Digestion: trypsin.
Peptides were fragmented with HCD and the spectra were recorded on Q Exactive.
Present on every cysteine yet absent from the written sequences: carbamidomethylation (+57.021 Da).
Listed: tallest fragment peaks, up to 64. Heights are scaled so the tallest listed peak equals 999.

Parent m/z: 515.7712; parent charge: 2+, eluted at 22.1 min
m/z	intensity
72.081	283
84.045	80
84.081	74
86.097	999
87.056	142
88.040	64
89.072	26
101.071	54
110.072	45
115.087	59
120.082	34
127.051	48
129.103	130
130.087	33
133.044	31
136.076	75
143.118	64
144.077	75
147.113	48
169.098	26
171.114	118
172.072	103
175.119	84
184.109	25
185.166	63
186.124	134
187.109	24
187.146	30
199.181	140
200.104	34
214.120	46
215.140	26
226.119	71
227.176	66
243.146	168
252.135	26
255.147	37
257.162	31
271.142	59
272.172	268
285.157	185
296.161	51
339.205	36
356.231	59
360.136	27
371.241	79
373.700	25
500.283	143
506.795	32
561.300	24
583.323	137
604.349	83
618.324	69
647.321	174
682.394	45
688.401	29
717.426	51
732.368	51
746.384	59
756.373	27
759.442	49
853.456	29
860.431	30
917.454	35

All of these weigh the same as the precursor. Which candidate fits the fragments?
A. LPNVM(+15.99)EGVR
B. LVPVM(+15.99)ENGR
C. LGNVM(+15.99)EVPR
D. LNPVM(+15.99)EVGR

C, namely LGNVM(+15.99)EVPR. Count the b and y ions that match: 2 for A, 2 for B, 11 for C and 2 for D.

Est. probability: 0.99
Peak assignments: {"72.081": "immonium V", "84.045": "immonium E-H2O", "86.097": "immonium L/I", "87.056": "immonium N", "143.118": "a2", "144.077": "internal GN-CO", "171.114": "b2", "172.072": "internal GN", "175.119": "y1", "186.124": "internal NV-CO", "214.120": "internal NV", "255.147": "y2-NH3", "257.162": "a3", "271.142": "internal GNV", "272.172": "y2", "285.157": "b3", "371.241": "y3", "373.700": "y6(2+)", "500.283": "y4", "583.323": "y5-CH4SO", "647.321": "y5", "682.394": "y6-CH4SO", "746.384": "y6", "853.456": "y8-CH4SO", "860.431": "y7", "917.454": "y8"}